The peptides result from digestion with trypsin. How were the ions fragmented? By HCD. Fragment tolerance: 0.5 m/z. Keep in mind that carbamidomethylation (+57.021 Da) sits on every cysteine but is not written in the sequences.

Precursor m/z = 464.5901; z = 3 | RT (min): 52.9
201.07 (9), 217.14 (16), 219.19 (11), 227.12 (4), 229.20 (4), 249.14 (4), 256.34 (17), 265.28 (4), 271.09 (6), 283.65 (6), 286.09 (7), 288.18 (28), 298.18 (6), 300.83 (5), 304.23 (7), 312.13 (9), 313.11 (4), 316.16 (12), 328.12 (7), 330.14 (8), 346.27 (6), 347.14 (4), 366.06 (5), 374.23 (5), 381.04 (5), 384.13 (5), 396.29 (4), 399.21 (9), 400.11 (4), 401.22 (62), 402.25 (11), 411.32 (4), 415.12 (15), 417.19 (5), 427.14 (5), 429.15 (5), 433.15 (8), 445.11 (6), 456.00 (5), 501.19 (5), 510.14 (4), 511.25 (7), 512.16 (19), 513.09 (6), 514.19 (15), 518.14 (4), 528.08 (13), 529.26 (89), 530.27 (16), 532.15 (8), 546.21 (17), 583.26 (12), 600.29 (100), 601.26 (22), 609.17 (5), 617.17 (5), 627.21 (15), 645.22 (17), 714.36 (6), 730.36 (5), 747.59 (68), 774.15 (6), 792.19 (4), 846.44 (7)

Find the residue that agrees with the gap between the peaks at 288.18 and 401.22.
The spacing comes out at 113.04. That corresponds to leucine or isoleucine (L/I), residue mass 113.08.

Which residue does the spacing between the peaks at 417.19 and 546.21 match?
The spacing comes out at 129.02. That corresponds to glutamate (E), residue mass 129.04.

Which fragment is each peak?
[(600.29, "y(5)"), (529.26, "y(4)"), (747.59, "y(6)"), (401.22, "y(3)"), (288.18, "y(2)"), (601.26, "y(5) M+1"), (546.21, "b(5)"), (645.22, "b(6)"), (530.27, "y(4) M+1"), (627.21, "b(6)-H2O"), (528.08, "b(5)-H2O"), (583.26, "y(5)-NH3"), (402.25, "y(3) M+1"), (399.21, "b(4)-H2O"), (312.13, "b(3)-H2O"), (201.07, "b(2)"), (532.15, "y(9)++"), (330.14, "b(3)"), (846.44, "y(7)"), (511.25, "y(4)-H2O"), (271.09, "y(2)-NH3"), (374.23, "y(6)++"), (417.19, "b(4)")]

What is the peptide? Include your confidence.
  LSESEVFAQLIR: confident, 99%

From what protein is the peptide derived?
Major intracellular serine protease (isp, P11018), residues 271 to 282.

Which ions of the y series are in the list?
y2, y3, y4, y5, y6, y7 and y9.